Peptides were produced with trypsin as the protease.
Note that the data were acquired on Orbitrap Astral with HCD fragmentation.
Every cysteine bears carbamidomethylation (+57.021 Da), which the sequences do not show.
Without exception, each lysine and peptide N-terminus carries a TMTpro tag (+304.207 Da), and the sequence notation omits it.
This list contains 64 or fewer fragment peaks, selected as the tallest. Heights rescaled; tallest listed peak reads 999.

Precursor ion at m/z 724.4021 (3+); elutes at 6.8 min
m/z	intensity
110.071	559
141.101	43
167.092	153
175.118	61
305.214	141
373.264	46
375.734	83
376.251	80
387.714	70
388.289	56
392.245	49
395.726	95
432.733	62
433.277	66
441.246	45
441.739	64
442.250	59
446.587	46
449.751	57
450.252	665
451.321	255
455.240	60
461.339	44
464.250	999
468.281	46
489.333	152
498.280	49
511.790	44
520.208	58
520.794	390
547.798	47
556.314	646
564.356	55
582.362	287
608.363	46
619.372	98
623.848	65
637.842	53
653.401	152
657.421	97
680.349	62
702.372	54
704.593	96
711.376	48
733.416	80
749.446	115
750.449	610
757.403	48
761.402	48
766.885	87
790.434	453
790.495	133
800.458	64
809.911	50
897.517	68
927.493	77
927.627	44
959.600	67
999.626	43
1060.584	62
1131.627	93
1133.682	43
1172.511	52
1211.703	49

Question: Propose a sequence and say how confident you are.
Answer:
* QVSNGHIAYFPAMK: near certain

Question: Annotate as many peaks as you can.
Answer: immonium H 110.071; cleaved tag 305.214; y4++ 375.734; b1+ 433.277; y1+ 451.321; b6-H2O++ 455.240; b6++ 464.250; b7-H2O++ 511.790; b7++ 520.794; b8-NH3++ 547.798; b8++ 556.314; y2+ 582.362; b3+ 619.372; b9++ 637.842; y3+ 653.401; b10-H2O++ 702.372; b10++ 711.376; b4+ 733.416; y4+ 750.449; b5+ 790.434; y5+ 897.517; b6+ 927.493; y6+ 1060.584; y7+ 1131.627

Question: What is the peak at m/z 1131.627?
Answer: The signal at m/z 1131.627 is annotated y7+: the last 7 residues (AYFPAMK), charge 1+.

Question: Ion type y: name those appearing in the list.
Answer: y1, y2, y3, y4, y5, y6 and y7.

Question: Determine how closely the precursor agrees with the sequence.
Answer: The expected m/z is 724.4024, making the error -0.4 ppm.